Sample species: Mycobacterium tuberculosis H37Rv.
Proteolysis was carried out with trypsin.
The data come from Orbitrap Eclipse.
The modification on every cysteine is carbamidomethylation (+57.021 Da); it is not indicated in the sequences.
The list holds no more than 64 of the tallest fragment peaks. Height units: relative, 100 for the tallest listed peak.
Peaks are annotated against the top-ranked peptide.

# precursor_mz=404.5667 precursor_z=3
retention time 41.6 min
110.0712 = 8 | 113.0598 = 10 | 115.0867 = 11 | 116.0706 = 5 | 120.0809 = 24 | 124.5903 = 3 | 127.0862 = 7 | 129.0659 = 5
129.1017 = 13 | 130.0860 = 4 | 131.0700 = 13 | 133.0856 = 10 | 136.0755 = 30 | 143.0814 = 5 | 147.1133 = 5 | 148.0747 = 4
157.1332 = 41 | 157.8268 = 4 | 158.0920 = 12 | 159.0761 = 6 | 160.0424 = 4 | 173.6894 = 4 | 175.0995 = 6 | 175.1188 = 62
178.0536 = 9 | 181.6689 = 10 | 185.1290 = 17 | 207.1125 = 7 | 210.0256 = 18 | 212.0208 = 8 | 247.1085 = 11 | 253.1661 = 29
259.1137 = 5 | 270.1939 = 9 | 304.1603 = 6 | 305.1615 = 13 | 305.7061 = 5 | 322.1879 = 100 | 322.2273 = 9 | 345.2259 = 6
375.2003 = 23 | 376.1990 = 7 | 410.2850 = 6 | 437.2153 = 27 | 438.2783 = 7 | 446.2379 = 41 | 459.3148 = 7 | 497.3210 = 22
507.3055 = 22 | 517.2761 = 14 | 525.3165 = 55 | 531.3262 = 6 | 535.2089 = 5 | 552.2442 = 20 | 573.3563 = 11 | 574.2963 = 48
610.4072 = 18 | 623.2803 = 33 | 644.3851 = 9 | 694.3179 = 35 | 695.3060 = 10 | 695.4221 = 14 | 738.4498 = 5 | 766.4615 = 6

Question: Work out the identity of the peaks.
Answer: 127.09: b2-17^2+, 158.09: y1-17, 175.12: y1, 253.17: b2-17, 270.19: b2, 304.16: y2, 375.20: y3, 446.24: y4, 497.32: a5, 507.31: b5-18, 517.28: y5, 525.32: b5, 574.30: y6, 695.42: b7, 766.46: b8

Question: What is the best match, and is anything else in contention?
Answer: LRPASIGAAAER, probability 99%
Probably co-isolated: LAADDFR, 2+, precursor 404.20. Ions: 185.13: b2, 322.19: y2, 437.22: y3, 552.24: y4, 623.28: y5, 694.32: y6